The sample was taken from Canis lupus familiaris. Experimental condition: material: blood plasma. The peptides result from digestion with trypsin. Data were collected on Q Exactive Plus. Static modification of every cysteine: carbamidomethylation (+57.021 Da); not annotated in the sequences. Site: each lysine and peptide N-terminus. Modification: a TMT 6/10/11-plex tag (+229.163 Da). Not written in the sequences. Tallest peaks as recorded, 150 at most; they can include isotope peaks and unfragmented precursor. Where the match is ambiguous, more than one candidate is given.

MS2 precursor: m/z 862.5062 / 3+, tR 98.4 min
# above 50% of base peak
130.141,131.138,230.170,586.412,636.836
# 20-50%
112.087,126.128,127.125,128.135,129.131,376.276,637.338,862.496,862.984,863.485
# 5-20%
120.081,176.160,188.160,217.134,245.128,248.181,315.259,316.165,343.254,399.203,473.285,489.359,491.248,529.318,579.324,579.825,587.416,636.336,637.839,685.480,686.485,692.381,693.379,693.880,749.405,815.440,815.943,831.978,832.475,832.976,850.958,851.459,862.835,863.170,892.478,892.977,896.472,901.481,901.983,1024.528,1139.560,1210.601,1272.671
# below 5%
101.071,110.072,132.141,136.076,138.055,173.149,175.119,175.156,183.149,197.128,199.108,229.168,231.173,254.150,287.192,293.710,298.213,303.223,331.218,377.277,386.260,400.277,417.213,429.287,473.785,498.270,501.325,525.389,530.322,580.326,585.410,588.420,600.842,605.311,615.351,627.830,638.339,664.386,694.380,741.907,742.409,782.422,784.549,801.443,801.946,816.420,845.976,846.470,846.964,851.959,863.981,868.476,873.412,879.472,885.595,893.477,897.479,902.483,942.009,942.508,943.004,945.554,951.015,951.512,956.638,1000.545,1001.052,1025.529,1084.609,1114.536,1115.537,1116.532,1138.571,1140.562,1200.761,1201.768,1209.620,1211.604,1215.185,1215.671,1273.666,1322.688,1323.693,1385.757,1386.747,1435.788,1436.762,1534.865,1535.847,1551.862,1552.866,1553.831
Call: TCPKPDDIPFATVVPLK - high, 99%
Mods: only the fixed ones; Molecular formula: C111[13C]12H200N23[15N]3O31S; Matched intensity: 66%; Bond coverage: 14 of 16; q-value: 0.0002; From protein: Beta-2-glycoprotein 1 (APOH, P33703); Residues: 22-38; Protein's organism: Canis lupus; Observed mass: 2584.497 Da
Matched peaks:
- 120.081: imm F
- 126.128: reporter ion
- 127.125: reporter ion
- 128.135: reporter ion
- 129.131: reporter ion
- 130.141: reporter ion
- 131.138: reporter ion
- 132.141: reporter ion M+1
- 197.128: int VP
- 217.134: int PF-CO
- 230.170: tag ion
- 231.173: tag ion M+1
- 245.128: int PF
- 293.710: y3^2
- 303.223: a1
- 316.165: int PFA
- 331.218: b1
- 376.276: y1
- 377.277: y1 M+1
- 417.213: int PFAT
- 473.285: b4^2
- 473.785: b4^2 M+1
- 489.359: y2
- 491.248: b2
- 579.324: b6^2
- 579.825: b6^2 M+1
- 580.326: b6^2 M+2
- 586.412: y3
- 587.416: y3 M+1
- 588.420: y3 M+2
- 615.351: int CPK
- 627.830: b7-H2O^2
- 636.836: b7^2
- 637.338: b7^2 M+1
- 637.839: b7^2 M+2
- 638.339: b7^2 M+3
- 685.480: y4
- 686.485: y4 M+1
- 693.379: b8^2
- 693.880: b8^2 M+1
- 694.380: b8^2 M+2
- 741.907: b9^2
- 742.409: b9^2 M+1
- 782.422: int PKPDD
- 784.549: y5
- 815.440: b10^2
- 815.943: b10^2 M+1
- 850.958: b11^2
- 851.459: b11^2 M+1
- 851.959: b11^2 M+2
- 885.595: y6
- 892.478: b12-H2O^2
- 892.977: b12-H2O^2 M+1
- 893.477: b12-H2O^2 M+2
- 901.481: b12^2
- 901.983: b12^2 M+1
- 902.483: b12^2 M+2
- 942.009: b13-H2O^2
- 942.508: b13-NH3^2
- 943.004: b13-NH3^2 M+1
- 945.554: b4
- 951.015: b13^2
- 951.512: b13^2 M+1
- 956.638: y7
- 1000.545: b14^2
- 1001.052: b14^2 M+1
- 1200.761: y9
- 1201.768: y9 M+1
- 1272.671: b7
- 1273.666: b7 M+1
- 1385.757: b8